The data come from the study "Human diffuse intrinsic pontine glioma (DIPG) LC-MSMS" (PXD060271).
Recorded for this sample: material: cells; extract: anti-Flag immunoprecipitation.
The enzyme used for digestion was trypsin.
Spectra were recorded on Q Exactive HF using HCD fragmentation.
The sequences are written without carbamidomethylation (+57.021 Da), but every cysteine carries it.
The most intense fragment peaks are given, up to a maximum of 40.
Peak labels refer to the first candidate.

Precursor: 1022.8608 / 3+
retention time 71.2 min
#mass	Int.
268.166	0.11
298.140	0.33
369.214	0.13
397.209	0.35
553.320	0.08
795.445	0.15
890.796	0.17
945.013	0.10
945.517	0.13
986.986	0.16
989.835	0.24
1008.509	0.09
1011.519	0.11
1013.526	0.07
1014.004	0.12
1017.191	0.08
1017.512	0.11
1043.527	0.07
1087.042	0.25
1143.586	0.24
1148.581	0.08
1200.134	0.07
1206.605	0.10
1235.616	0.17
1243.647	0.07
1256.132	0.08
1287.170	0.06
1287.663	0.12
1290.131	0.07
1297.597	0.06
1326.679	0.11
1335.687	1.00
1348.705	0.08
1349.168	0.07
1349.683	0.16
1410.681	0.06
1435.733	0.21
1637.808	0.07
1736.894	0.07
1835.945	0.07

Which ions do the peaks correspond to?
  268.166 b(3)
  298.140 int(PAE)
  369.214 a(4)
  397.209 b(4)
  553.320 y(4)
  795.445 y(6)
  986.986 y(17)++
  989.835 y(27)+++
  1011.519 y(8)
  1017.191 prec-NH3+++
  1043.527 y(18)++
  1087.042 y(19)++
  1143.586 y(20)++
  1148.581 y(9)
  1200.134 y(21)++
  1235.616 y(10)
  1243.647 y(22)++
  1287.170 y(23)++
  1287.663 y(23)++ iso1
  1326.679 y(24)-H2O++
  1335.687 y(24)++
  1348.705 y(11)
  1435.733 y(26)++

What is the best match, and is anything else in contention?
1. VPAEPSSLLSLSASHNQLSHTDLELHQR (99%)